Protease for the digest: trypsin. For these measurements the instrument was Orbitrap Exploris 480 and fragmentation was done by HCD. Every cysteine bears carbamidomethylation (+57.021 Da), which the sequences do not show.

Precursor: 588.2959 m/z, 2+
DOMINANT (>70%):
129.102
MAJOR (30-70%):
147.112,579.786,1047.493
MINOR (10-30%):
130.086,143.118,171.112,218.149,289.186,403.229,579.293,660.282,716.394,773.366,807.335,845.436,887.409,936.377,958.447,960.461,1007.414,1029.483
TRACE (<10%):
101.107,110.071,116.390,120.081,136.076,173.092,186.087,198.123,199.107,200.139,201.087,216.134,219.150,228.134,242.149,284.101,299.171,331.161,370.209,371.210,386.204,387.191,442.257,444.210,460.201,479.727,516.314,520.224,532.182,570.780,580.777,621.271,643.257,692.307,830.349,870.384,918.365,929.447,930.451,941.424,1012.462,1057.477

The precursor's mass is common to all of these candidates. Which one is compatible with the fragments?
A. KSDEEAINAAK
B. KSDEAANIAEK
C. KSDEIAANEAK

Option A, KSDEEAINAAK.

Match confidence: confident
Peak identities: a1+ 101.107 | y1-H2O+ 129.102 | y1-NH3+ 130.086 | y1+ 147.112 | internal-EA-CO 173.092 | internal-NA 186.087 | b2-H2O+ 198.123 | b2-NH3+ 199.107 | y2-H2O+ 200.139 | internal-EA 201.087 | b2+ 216.134 | y2+ 218.149 | y2+ 13C 219.150 | internal-IN 228.134 | y3+ 289.186 | internal-AIN 299.171 | b3+ 331.161 | internal-AINA 370.209 | y4-NH3+ 386.204 | b7++ 387.191 | y4+ 403.229 | b8++ 444.210 | b4+ 460.201 | b9++ 479.727 | y5+ 516.314 | precursor-H2O++ 579.293 | precursor-NH3++ 579.786 | b6-NH3+ 643.257 | b6+ 660.282 | y7+ 716.394 | b7+ 773.366 | y8+ 845.436 | b8-NH3+ 870.384 | b8+ 887.409 | a9+ 930.451 | b9-NH3+ 941.424 | b9+ 958.447 | y9+ 960.461 | b10-NH3+ 1012.462 | b10+ 1029.483 | y10+ 1047.493